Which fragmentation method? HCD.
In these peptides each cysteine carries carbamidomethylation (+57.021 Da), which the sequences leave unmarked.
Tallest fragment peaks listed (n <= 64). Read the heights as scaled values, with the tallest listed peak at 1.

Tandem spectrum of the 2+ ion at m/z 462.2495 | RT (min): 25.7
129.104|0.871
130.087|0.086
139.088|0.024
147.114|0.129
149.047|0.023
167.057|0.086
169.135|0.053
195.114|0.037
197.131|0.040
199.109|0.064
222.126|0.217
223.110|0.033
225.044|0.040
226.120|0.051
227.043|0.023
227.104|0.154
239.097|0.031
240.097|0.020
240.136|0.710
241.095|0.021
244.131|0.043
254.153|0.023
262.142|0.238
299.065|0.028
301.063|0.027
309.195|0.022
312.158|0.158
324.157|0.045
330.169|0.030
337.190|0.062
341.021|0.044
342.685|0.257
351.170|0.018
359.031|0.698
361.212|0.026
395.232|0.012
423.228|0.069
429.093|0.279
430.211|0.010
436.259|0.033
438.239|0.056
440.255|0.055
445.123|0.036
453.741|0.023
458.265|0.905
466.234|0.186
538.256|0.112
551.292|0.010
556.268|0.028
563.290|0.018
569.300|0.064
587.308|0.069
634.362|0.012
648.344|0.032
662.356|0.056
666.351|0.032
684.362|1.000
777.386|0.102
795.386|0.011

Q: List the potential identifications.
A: (-17.03)-QKPEPVDK - very high, 99%

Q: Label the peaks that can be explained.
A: y1-H2O (129.104), y1-NH3 (130.087), y1 (147.114), internal-PV-CO (169.135), internal-PV (197.131), internal-PE-CO (199.109), b2-H2O (222.126), b2-NH3 (223.110), internal-PE (227.104), b2 (240.136), y2-H2O (244.131), y2 (262.142), a3 (309.195), internal-PVD (312.158), internal-PEP (324.157), b3 (337.190), y6 2+ (342.685), y3 (361.212), internal-PEPV (423.228), a4 (438.239), y4-H2O (440.255), precursor-NH3 2+ (453.741), y4 (458.265), b4 (466.234), internal-PEPVD (538.256), b5 (563.290), y5-H2O (569.300), y5 (587.308), a6 (634.362), b6 (662.356), y6-H2O (666.351), y6 (684.362), b7 (777.386)

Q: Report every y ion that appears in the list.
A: y1, y2, y3, y4, y5 and y6.